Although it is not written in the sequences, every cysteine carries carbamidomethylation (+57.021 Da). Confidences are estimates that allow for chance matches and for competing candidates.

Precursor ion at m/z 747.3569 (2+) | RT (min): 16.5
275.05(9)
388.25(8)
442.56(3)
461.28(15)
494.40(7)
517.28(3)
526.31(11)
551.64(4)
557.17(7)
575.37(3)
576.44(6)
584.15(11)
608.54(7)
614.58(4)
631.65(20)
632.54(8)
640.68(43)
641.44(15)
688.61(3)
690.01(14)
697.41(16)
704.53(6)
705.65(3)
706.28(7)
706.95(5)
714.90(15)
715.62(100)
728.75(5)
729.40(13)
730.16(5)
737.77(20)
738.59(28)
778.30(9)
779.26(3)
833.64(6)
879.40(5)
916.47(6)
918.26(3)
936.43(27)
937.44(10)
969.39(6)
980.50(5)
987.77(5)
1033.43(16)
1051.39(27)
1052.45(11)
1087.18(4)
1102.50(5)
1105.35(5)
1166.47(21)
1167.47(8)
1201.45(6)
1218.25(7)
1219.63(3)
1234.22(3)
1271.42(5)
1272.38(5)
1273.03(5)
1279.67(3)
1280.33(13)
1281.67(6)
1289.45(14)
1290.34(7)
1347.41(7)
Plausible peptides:
* DVLDAM(ox)EKDSNIK (90%)
* VLNDDGTM(ox)NELAGK isolated at M+1 (5%)
More than one peptide fits the precursor and some of the fragments.
Mods: oxidation on M6; Molecular formula: C61H104N16O25S; Calculated mass: 1492.7079 Da; Matched intensity: 35%
Peak identities, taking the likeliest candidate: 461.28 is y4; 526.31 is y9^2; 576.44 is y5; 584.15 is y10^2; 640.68 is y11^2; 690.01 is y12^2; 704.53 is y6; 705.65 is y6 M+1; 738.59 is prec-18^2; 918.26 is b8; 980.50 is y8; 1033.43 is b9; 1051.39 is y9; 1052.45 is y9 M+1; 1102.50 is b10-18; 1166.47 is y10; 1167.47 is y10 M+1; 1279.67 is y11; 1347.41 is b12

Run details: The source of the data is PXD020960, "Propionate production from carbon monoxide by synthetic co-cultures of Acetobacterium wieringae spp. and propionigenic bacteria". Species in the dataset: Acetobacterium wieringae and Anaerotignum neopropionicum DSM 3847. Cell pellets lysed in SDS buffer with sonication; 60 µg protein run shortly on SDS-PAGE, lane cut into four slices, reduced, alkylated, in-gel trypsin digested, C18 cleanup; nanoLC C18 reversed phase, LTQ-Orbitrap XL positive mode, data-dependent CID MS/MS, label-free quantitation. Recorded for this sample: strain: Acetobacterium wieringae strain JM + Anaerotignum neopropionicum DSM 3847; material: cell pellet; treatment: carbon monoxide with 20 mM acetate; medium: basal medium with 1 mM formate, 0.1 g/L yeast extract, 20 mM acetate, CO/N2/CO2 (50:30:20) headspace; time: day 4; extract: SDS lysate, in-gel trypsin digest; fraction: gel slice 1. Protease used: trypsin. Fragmentation was carried out by CID. Expect fragment mass errors of up to 0.5 m/z.